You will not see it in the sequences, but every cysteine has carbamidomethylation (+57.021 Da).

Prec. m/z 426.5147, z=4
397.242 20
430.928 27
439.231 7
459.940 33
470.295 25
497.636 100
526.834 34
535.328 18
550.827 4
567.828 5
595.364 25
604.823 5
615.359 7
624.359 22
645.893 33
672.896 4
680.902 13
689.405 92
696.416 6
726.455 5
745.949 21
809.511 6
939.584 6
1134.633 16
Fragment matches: 397.242 is y11^3, 430.928 is y12^3, 439.231 is internal LSTH, 459.940 is y13^3, 470.295 is y9^2, 497.636 is y14^3, 526.834 is y10^2, 535.328 is y15^3, 595.364 is y11^2, 645.893 is y12^2, 680.902 is y13-NH3^2, 689.405 is y13^2, 726.455 is y7, 745.949 is y14^2, 939.584 is y9
Likeliest peptide: VILSTHLGRPKGVTPK (near certain, 99%)
Molecular formula: C77H135N23O20
Calculated mass: 1702.0254 Da
Precursor error: +2.5 ppm
Bonds covered: 8 of 15
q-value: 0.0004
Measured neutral mass: 1702.030 Da
Stretches of unproven order: G8-R9, P10-K16

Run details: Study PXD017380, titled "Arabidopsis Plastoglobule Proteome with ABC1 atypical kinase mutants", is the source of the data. Sample: Arabidopsis thaliana. The digesting enzyme was trypsin. Data acquired on Q Exactive.